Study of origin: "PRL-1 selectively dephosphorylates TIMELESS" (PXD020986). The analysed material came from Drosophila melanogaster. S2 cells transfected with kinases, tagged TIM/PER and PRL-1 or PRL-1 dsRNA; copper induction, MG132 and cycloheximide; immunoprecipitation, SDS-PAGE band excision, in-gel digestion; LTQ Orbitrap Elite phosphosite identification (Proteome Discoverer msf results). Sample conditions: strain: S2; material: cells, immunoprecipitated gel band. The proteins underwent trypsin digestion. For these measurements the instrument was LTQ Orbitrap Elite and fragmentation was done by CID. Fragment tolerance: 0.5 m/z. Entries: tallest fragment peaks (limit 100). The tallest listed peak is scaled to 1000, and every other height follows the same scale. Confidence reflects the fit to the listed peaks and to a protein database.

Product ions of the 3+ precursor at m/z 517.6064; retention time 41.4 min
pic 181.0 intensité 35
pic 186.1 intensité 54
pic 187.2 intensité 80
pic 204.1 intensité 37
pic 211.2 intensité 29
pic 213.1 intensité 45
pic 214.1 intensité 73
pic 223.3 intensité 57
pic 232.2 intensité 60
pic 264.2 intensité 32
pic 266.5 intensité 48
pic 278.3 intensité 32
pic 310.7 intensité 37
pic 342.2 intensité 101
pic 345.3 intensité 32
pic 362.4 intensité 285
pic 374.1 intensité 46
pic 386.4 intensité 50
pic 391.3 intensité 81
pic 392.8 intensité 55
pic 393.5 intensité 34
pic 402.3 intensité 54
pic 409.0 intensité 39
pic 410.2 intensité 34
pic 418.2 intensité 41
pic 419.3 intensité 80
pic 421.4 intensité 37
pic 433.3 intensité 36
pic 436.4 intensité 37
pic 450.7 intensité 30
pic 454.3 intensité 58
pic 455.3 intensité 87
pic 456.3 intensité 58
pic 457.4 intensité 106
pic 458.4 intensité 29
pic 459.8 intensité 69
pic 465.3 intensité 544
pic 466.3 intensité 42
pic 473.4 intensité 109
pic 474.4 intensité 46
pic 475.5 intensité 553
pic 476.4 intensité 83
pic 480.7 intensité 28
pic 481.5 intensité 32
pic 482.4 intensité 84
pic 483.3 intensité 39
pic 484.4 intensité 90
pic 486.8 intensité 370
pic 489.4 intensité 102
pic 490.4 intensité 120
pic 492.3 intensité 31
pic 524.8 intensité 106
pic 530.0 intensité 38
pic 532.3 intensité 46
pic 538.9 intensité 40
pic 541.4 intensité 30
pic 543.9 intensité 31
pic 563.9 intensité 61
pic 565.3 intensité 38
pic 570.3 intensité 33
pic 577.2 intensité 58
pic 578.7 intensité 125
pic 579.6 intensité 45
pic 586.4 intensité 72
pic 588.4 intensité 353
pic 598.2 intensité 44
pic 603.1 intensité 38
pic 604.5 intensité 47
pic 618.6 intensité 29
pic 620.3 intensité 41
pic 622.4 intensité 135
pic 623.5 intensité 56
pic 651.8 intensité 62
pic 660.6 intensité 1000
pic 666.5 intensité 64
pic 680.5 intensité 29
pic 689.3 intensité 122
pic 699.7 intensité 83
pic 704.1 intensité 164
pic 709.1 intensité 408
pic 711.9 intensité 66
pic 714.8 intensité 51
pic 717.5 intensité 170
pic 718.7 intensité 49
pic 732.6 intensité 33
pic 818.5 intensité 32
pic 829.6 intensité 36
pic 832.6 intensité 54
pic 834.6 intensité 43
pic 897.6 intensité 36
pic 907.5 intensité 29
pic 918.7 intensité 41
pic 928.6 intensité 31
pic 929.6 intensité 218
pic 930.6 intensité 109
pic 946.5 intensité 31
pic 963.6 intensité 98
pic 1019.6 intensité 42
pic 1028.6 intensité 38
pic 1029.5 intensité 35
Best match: [+57.0215]-SSYKVPDEILSQK [0.60]
Precursor neutral mass: 1549.797 Da
Peak assignments:
| m/z | ion |
|---|---|
| 362.4 | y3 |
| 475.5 | y4 |
| 588.4 | y5 |
| 717.5 | y6 |
| 832.6 | y7 |
| 929.6 | y8 |
| 465.3 | y8^2 |
| 1028.6 | y9 |
| 660.6 | y11^2 |
| 704.1 | y12^2 |
| 232.2 | b2 |
| 622.4 | b5 |
| 834.6 | b7 |
| 963.6 | b8 |
| 482.4 | b8^2 |
| 457.4 | y4-18 |
| 214.1 | b2-18 |
| 473.4 | b8-18^2 |
| 476.4 | y4 isotope |
| 623.5 | b5 isotope |
| 718.7 | y6 isotope |
| 930.6 | y8 isotope |